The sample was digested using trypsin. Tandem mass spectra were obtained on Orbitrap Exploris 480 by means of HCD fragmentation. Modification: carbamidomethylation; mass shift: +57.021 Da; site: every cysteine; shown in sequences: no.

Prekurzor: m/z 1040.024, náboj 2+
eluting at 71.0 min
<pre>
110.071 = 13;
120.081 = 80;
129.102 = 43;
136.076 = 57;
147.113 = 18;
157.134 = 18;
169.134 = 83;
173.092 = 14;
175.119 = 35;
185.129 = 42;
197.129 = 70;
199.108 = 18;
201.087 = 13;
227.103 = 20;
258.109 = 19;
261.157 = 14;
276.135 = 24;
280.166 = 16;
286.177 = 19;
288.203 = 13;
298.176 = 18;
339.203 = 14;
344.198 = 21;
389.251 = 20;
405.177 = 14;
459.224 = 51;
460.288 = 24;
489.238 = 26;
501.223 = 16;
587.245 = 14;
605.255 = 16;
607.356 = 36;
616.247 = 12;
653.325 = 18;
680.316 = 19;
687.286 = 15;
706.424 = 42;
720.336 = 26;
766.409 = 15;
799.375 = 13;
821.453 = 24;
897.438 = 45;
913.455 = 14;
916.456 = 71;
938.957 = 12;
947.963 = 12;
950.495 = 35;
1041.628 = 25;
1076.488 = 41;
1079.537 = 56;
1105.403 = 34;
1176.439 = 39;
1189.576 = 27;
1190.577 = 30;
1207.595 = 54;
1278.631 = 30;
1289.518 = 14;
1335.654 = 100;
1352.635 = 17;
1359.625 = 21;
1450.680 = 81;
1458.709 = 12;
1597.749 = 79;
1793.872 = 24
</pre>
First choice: LATPVFDGAQEEDVFATLR
Probability correct: 99%
Molecular formula: C93H143N23O31
Calculated monoisotopic mass: 2078.0320 Da
Share of listed intensity explained: 64%
Cleavages seen: 16 of 18
Measured neutral mass: 2078.033 Da
Matched peaks:
* 175.119 = y1
* 288.203 = y2
* 389.251 = y3
* 460.288 = y4
* 607.356 = y5
* 706.424 = y6
* 821.453 = y7
* 950.495 = y8
* 1079.537 = y9
* 1207.595 = y10
* 1278.631 = y11
* 1335.654 = y12
* 1450.680 = y13
* 1597.749 = y14
* 799.375 = y14++
* 1793.872 = y16
* 897.438 = y16++
* 947.963 = y17++
* 185.129 = b2
* 286.177 = b3
* 1189.576 = y10-H2O
* 1190.577 = y10-NH3
* 938.957 = y17-H2O++
* 157.134 = a2
* 169.134 = int(PV-CO)
* 173.092 = int(AT)
* 197.129 = int(PV)
* 199.108 = int(TP)
* 258.109 = int(QE)
* 280.166 = int(TPV-H2O)
* 298.176 = int(TPV)
* 344.198 = int(PVF)
* 459.224 = int(PVFD)
* 120.081 = imm(F)